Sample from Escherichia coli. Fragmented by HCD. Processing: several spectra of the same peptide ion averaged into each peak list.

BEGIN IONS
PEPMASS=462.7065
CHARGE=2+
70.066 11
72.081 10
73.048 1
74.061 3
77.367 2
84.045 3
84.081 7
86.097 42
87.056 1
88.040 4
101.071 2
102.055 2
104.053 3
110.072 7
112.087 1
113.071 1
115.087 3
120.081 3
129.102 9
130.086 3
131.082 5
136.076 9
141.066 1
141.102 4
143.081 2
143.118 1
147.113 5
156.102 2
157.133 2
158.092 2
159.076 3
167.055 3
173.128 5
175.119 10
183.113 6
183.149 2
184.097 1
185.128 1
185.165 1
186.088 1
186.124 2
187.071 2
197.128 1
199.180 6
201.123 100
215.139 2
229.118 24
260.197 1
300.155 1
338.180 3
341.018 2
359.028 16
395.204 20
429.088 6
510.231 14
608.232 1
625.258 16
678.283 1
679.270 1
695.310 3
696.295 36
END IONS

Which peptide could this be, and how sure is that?
  DLAN(deam)DGYR - high

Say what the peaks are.
mz,ion
175.119,y1
338.180,y2
395.204,y3
510.231,y4
625.258,y5
696.295,y6
229.118,b2
300.155,b3
158.092,y1-NH3
608.232,y5-NH3
678.283,y6-H2O
679.270,y6-NH3
88.040,a1
201.123,a2
157.133,internal LA-CO
159.076,internal AN(deam)-CO
185.128,internal LA
187.071,internal AN(deam)
86.097,immonium L/I
112.087,immonium R-NH3
136.076,immonium Y

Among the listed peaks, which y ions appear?
y1, y2, y3, y4, y5 and y6.